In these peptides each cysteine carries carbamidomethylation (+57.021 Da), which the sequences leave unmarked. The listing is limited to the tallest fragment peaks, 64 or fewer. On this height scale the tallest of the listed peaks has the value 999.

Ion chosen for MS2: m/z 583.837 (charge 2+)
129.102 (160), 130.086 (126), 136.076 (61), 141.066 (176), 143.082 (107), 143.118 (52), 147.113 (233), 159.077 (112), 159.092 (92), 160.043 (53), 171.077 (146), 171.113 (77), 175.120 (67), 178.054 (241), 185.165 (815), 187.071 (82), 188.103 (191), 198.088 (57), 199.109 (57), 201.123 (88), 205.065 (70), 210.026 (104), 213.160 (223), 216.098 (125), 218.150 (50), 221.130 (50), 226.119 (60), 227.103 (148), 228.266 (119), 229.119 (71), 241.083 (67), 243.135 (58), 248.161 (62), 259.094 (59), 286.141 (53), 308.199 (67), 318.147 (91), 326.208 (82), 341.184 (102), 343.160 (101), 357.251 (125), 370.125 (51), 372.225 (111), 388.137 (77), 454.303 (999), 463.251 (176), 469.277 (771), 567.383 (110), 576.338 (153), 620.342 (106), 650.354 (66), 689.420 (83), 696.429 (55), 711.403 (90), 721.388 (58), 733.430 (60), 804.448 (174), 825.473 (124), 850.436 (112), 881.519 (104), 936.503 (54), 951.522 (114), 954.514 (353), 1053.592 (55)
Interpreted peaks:
129.102  y(1)-18
130.086  y(1)-17
147.113  y(1)
185.165  a(2)
213.160  b(2)
308.199  int. LPP
357.251  y(3)
370.125  int. EEE-18
388.137  int. EEE
454.303  y(4)
567.383  y(5)
696.429  y(6)
825.473  y(7)
936.503  y(8)-18
954.514  y(8)
1053.592  y(9)
Best match: LVEEELPPLK
Est. probability: 0.99
Not ruled out: none found
Formula: C54H91N11O17 | Calculated monoisotopic mass: 1165.6594 Da | Bond coverage: 8 of 9 | Stretches of unproven order: P8-L9

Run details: The sample originates from Temnothorax nylanderi. Haemolymph in ammonium bicarbonate, reduced (DTT), alkylated (iodoacetamide), LysC/trypsin digested, C18 StageTip; nanoLC 50 cm C18, 90 min gradient, Orbitrap Exploris 480 Top20 DDA with HCD. Digest: trypsin. Method used for fragmentation: HCD.